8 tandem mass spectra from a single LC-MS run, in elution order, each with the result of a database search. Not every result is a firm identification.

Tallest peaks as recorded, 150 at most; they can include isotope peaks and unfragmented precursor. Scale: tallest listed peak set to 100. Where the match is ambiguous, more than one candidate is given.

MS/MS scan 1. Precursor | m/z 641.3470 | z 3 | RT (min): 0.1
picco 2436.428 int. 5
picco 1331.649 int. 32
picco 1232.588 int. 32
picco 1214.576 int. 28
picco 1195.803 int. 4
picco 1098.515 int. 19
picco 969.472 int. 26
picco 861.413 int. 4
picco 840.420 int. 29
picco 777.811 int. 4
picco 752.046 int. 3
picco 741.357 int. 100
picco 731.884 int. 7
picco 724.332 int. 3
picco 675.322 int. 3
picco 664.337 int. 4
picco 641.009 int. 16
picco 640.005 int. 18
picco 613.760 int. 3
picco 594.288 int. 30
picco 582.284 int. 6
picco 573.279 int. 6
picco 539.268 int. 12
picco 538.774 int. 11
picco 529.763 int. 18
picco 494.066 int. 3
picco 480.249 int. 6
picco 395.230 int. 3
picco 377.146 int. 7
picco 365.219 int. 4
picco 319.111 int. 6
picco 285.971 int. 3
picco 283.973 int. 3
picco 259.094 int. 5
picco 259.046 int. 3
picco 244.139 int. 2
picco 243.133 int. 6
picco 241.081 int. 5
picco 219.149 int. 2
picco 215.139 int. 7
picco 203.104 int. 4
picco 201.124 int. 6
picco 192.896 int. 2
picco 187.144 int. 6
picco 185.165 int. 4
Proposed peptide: none found

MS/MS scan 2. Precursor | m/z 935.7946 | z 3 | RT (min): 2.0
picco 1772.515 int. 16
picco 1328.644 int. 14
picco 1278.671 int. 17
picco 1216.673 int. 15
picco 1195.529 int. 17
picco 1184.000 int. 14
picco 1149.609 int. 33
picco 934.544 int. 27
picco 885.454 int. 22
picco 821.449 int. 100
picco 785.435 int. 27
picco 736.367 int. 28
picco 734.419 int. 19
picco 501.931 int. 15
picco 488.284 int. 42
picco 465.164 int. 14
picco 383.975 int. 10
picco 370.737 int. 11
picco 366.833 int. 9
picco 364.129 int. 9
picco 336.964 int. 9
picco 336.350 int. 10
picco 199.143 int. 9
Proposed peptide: no reliable match
Several fragments fit a peptide of similar m/z: TSIEVALAYADDYNENTLSFVNNIK [z=3] - 488.284 y4; 734.419 y6; 785.435 b8; 821.449 y7; 1278.671 y11

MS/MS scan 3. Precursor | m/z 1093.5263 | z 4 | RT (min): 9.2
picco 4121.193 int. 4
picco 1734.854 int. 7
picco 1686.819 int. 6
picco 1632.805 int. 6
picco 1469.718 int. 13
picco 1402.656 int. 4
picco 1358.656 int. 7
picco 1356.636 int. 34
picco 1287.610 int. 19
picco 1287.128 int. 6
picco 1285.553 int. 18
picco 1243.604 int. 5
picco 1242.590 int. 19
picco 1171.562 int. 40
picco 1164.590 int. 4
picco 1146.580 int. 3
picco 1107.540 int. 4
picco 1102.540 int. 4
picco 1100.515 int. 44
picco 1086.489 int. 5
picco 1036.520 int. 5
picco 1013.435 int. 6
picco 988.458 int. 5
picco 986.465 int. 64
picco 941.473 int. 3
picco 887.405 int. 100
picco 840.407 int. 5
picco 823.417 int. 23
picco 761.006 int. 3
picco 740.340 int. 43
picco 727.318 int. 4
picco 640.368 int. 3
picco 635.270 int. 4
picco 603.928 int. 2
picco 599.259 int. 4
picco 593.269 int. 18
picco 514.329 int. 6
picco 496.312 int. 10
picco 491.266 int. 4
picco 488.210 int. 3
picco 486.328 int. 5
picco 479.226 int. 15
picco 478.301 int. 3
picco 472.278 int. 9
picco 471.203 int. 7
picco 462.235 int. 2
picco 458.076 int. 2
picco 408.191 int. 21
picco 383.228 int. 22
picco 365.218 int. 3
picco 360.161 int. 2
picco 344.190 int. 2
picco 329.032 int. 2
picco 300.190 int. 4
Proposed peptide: VLSTIGSQTNYGTNTNFPNMQQQLTYLNAANVFFNAM(+15.99)NK
Certainty: 0.90
Fragment ions: 300.190 b3; 344.190 y3-CH4SO; 383.228 b4-H2O; 408.191 y3; 462.235 int YLNA; 471.203 int PNMQ; 479.226 y4; 486.328 a5; 496.312 b5-H2O; 514.329 b5; 593.269 y5; 599.259 int PNMQQ; 640.368 b7-H2O; 727.318 int PNMQQQ; 740.340 y6; 887.405 y7; 986.465 y8; 1036.520 y9-CH4SO; 1100.515 y9; 1107.540 y19-NH3++; 1146.580 b11-H2O; 1164.590 b11; 1171.562 y10; 1242.590 y11; 1287.128 y22++; 1356.636 y12; 1469.718 y13; 1632.805 y14

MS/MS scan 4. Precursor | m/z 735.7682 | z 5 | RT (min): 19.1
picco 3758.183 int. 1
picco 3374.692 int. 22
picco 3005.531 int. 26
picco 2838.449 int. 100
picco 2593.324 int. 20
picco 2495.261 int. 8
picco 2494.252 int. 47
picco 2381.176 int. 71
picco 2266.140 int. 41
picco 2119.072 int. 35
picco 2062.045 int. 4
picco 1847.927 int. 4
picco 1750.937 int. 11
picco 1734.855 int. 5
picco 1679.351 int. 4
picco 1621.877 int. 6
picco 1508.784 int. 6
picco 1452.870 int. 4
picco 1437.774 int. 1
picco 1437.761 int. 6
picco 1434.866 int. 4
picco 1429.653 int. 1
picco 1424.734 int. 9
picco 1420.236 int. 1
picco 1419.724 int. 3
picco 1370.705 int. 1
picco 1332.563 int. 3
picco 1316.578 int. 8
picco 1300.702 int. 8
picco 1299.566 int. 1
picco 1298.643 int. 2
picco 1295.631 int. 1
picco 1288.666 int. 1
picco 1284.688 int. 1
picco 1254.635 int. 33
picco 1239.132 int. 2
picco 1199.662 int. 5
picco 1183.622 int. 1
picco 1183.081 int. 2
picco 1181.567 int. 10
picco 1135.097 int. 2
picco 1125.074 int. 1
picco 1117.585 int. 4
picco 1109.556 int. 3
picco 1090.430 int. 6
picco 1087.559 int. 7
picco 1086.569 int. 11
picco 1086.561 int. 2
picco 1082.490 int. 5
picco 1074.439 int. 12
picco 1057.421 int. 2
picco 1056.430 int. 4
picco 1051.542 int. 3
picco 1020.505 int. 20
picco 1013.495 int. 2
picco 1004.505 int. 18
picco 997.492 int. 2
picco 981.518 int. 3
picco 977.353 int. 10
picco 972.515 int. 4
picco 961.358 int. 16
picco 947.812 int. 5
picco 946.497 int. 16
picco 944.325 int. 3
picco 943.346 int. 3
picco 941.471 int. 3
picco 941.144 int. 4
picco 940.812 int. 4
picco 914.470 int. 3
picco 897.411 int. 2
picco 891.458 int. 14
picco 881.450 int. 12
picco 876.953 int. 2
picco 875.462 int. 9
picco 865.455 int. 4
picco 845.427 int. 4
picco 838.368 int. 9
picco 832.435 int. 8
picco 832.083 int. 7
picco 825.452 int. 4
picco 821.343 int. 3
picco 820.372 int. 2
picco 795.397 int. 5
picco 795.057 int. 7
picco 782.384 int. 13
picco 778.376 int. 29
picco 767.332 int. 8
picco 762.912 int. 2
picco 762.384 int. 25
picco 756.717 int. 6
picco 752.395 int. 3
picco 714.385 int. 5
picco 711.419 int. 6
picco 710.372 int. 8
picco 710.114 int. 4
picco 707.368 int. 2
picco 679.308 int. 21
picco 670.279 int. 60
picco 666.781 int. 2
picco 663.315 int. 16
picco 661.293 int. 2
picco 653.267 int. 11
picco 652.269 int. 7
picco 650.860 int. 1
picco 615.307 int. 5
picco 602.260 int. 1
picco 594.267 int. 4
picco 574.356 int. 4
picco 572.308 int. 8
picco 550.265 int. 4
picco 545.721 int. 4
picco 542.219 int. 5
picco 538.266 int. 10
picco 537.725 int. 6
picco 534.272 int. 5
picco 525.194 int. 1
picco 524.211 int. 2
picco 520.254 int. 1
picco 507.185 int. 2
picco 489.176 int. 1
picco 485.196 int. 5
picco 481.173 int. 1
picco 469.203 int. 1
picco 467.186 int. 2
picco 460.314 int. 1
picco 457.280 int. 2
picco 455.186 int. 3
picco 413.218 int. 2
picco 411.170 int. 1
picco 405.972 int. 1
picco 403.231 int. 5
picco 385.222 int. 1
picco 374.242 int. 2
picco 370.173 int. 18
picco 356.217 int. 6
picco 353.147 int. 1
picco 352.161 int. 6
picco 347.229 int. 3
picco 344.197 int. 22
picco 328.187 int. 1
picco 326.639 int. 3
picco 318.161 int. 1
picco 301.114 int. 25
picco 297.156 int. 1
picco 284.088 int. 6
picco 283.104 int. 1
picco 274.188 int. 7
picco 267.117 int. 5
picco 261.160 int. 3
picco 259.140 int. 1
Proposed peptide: no confident match
Several fragments fit a peptide of similar m/z: QDMVDDQELLELVEM(+15.99)EVR [z=3] - 274.188 y2; 403.231 y3; 550.265 y4; 679.308 y5; 778.376 y6; 891.458 y7; 961.358 b8; 1020.505 y8; 1074.439 b9; 1429.653 b12

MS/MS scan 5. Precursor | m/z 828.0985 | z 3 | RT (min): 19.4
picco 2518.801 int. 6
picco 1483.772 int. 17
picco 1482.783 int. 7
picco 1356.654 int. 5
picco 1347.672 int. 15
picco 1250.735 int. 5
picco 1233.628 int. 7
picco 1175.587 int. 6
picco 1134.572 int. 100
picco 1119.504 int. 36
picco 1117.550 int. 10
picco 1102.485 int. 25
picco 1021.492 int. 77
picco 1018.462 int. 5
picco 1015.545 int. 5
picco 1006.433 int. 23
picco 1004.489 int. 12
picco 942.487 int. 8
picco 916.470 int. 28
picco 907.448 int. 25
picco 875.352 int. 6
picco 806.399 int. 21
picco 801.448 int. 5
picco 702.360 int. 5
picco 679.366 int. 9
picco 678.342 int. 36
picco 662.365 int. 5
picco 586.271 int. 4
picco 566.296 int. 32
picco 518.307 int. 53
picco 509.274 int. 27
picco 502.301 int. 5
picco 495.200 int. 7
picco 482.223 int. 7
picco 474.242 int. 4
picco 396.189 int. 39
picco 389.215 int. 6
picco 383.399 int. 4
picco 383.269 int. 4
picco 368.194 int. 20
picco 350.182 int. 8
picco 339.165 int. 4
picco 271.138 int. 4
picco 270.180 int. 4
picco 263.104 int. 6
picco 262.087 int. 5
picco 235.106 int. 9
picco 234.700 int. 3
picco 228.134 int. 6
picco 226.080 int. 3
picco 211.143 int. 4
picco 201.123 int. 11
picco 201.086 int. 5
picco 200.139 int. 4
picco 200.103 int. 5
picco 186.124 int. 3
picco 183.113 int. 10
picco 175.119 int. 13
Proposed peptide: none found

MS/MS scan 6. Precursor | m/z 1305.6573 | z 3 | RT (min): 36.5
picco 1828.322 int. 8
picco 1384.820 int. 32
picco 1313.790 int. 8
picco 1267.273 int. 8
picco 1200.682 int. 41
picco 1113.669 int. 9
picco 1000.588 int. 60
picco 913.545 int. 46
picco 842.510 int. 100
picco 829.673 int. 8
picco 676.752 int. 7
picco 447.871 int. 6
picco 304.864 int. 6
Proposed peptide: ALPNFYAFRPSDAFENTAC(+57.02)MQVALSLSAPSGLILSR
Certainty: 0.60
Fragment ions: 842.510 y8; 913.545 y9; 1000.588 y10; 1113.669 y11; 1200.682 y12; 1313.790 y13; 1384.820 y14

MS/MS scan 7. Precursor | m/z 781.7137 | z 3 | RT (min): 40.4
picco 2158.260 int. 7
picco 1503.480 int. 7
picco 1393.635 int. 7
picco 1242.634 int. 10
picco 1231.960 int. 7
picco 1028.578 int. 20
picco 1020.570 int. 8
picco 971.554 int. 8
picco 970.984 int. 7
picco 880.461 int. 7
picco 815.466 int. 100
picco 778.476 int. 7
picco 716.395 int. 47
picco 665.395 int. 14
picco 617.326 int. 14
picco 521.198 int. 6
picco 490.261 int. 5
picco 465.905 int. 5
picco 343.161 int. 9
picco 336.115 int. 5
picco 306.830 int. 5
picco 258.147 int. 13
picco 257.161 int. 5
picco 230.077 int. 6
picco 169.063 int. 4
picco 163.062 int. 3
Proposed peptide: not identified

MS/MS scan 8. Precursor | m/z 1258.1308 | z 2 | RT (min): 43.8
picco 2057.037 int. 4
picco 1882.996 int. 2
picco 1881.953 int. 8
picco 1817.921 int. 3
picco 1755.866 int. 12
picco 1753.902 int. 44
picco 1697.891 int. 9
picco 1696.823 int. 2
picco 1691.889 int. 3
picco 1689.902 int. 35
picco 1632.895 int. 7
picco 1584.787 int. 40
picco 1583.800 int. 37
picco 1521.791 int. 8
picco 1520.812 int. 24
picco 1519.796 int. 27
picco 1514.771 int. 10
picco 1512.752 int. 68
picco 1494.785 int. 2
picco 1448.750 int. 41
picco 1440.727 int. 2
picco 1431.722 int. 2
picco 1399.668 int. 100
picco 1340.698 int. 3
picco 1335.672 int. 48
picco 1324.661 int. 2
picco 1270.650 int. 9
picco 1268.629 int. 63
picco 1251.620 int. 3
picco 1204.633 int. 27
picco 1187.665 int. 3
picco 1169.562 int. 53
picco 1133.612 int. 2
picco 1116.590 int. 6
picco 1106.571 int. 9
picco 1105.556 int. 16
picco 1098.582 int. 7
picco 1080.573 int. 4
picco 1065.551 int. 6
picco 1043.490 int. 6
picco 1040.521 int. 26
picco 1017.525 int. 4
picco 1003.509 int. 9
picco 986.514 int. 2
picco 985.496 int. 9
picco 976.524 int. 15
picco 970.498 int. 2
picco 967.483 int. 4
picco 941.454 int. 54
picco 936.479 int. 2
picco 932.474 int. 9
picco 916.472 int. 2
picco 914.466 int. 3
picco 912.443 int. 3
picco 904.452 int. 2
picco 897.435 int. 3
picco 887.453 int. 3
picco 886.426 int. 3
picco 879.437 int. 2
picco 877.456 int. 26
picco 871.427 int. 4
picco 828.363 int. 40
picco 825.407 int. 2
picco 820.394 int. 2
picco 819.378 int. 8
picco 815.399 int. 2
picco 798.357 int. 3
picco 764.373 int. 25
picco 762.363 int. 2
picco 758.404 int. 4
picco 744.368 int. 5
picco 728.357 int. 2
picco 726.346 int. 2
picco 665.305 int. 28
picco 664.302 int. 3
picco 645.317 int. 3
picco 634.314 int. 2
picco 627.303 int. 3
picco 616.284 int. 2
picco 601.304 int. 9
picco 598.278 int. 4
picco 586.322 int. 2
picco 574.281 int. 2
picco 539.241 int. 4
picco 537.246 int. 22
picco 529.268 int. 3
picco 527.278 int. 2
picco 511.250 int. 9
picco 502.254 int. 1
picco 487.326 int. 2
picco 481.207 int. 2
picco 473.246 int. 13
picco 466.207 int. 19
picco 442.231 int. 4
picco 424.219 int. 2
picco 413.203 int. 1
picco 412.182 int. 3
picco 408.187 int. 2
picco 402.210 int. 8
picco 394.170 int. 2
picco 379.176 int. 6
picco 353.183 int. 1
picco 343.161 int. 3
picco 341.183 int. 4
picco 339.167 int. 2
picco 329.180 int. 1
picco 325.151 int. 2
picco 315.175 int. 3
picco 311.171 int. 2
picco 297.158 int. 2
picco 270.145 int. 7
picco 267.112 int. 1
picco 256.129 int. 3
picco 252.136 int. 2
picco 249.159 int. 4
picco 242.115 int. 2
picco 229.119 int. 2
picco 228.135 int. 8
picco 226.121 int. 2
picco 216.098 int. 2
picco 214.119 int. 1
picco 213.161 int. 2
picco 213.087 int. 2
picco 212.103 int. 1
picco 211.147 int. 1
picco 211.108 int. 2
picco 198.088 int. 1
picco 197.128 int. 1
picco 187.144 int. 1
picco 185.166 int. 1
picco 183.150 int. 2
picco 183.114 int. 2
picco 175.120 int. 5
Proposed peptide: VSTATSSQGLALMVEVLYQASGM(+15.99)R
Certainty: 0.99
Fragment ions: 175.120 y1; 185.166 int VL-CO; 198.088 int SQ-H2O; 211.108 int VE-H2O; 213.161 int VL; 216.098 int SQ; 229.119 int VE; 270.145 b3-H2O; 341.183 b4-H2O; 379.176 y3; 402.210 y4-CH4SO; 442.231 b5-H2O; 466.207 y4; 473.246 y5-CH4SO; 529.268 b6-H2O; 537.246 y5; 601.304 y6-CH4SO; 616.284 b7-H2O; 634.314 b7; 665.305 y6; 762.363 b8; 764.373 y7-CH4SO; 819.378 b9; 828.363 y7; 877.456 y16++; 914.466 b10-H2O; 932.474 b10; 941.454 y8; 976.524 y9-CH4SO; 985.496 b11-H2O; 1003.509 b11; 1040.521 y9; 1098.582 b12-H2O; 1105.556 y21-H2O++; 1116.590 b12; 1169.562 y10; 1204.633 y11-CH4SO; 1251.620 y11-NH3; 1268.629 y11; 1335.672 y12-CH4SO; 1399.668 y12; 1448.750 y13-CH4SO; 1512.752 y13; 1519.796 y14-CH4SO; 1520.812 y14-CH4SO M+1; 1583.800 y14; 1689.902 y16-CH4SO; 1753.902 y16; 1881.953 y17

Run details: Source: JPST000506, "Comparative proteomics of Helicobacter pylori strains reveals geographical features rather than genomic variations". The sample: organism: Helicobacter pylori. Cleavage enzyme: trypsin.